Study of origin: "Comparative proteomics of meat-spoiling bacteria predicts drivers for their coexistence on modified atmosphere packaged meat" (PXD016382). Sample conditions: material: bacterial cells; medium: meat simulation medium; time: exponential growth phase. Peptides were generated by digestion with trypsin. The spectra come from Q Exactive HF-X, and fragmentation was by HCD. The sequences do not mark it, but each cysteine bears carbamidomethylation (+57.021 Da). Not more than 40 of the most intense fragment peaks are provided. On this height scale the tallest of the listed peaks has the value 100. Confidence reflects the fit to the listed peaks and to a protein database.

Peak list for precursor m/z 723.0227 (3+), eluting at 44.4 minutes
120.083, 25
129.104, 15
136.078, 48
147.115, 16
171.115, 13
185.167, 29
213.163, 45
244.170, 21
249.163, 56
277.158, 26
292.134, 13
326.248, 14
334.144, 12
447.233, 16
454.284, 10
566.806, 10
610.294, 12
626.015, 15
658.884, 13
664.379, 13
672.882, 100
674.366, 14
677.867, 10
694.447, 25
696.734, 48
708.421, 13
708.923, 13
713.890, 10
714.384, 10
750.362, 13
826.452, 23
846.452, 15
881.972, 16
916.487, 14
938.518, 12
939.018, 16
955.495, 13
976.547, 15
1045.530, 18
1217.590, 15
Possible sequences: {"LYEATSGEVDFEGTDVHAVK": "90%"}
Modifications: none
Monoisotopic mass: 2166.0117 Da
Matched intensity: 31%
Species: Brochothrix thermosphacta
Interpreted peaks: 120.083 Imm-F, 129.104 y1-H2O, 136.078 Imm-Y, 147.115 y1, 249.163 a2, 277.158 b2, 334.144 int FEG, 454.284 y4, 826.452 y8, 955.495 y9, 1217.590 y11